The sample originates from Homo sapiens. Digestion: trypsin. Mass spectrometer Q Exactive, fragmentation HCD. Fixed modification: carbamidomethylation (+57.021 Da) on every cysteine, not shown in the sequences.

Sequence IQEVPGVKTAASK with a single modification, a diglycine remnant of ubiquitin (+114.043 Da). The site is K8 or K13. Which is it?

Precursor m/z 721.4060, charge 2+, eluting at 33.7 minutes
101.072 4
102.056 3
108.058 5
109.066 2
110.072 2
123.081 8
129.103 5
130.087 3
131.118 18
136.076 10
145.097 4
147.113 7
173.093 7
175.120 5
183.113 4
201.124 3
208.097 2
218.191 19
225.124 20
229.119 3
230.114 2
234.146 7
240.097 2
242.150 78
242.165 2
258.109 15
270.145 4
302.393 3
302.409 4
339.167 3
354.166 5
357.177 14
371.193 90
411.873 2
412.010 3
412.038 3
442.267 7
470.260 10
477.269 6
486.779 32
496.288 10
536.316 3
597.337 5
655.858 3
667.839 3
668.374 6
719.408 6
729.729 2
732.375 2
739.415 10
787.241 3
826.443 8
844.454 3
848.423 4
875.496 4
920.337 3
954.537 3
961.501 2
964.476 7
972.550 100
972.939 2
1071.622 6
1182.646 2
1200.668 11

Ion(s) y1 at 147.113, y2 at 234.146 and y5 at 477.269: match for K8, no match for K13. IQEVPGVK[GG]TAASK, modified at K8.

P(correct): 99%
Matched peaks: 972.550 -> y9; 371.193 -> b3; 242.150 -> b2; 486.779 -> y9++; 225.124 -> b2-NH3; 258.109 -> int. QE; 357.177 -> int. QEV; 1200.668 -> y11; 496.288 -> int. PGVK[GG]; 470.260 -> b4; 173.093 -> int. TA; 442.267 -> a4; 234.146 -> y2; 147.113 -> y1; 719.408 -> y6; 1071.622 -> y10; 668.374 -> int. PGVK[GG]TA; 477.269 -> y5; 597.337 -> int. PGVK[GG]T; 129.103 -> y1-H2O; 354.166 -> b3-NH3; 875.496 -> y8; 101.072 -> imm Q; 145.097 -> int. TA-CO; 954.537 -> y9-H2O; 655.858 -> y12-H2O++; 536.316 -> y10++; 201.124 -> int. EV-CO; 102.056 -> imm E; 339.167 -> int. QEV-H2O; 229.119 -> int. EV; 130.087 -> y1-NH3; 1182.646 -> y11-H2O; 240.097 -> int. QE-H2O; 230.114 -> int. AAS